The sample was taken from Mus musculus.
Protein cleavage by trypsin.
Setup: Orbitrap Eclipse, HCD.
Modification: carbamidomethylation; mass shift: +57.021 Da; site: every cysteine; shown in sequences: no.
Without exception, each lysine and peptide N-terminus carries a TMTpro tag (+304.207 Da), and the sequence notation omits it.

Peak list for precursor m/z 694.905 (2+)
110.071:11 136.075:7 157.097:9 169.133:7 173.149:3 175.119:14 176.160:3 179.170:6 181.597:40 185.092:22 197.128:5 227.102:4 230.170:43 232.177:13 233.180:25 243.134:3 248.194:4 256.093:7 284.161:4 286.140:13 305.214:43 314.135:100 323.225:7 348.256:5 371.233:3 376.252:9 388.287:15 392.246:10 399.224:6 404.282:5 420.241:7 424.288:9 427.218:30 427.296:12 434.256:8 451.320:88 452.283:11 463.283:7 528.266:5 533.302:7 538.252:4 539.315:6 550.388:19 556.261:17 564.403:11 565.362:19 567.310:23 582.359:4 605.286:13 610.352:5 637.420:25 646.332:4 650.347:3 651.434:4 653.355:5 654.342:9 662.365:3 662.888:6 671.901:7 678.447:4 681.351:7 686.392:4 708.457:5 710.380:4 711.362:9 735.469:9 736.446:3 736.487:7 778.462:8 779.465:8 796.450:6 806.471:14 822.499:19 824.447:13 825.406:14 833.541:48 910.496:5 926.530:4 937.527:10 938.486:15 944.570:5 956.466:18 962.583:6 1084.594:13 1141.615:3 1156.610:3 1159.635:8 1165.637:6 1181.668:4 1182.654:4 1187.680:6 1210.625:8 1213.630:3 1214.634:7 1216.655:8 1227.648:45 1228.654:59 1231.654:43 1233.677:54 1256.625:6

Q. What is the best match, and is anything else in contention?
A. FDSGLNK
Estimated confidence: 0.99

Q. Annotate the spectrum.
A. whole tag 305.214, a1 424.288, y1 451.320, b1 452.283, a2 539.315, y2 565.362, b2 567.310, b3 654.342, y3 678.447, precursor-NH3 2+ 686.392, b4 711.362, y4 735.469, a5 796.450, y5 822.499, b5 824.447, a6 910.496, y6 937.527, b6 938.486

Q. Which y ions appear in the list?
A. y1, y2, y3, y4, y5 and y6.

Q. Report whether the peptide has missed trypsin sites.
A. No missed cleavages.

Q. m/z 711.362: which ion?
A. The peak at m/z 711.362 belongs to b4, i.e. the first 4 residues (FDSG), charge 1+.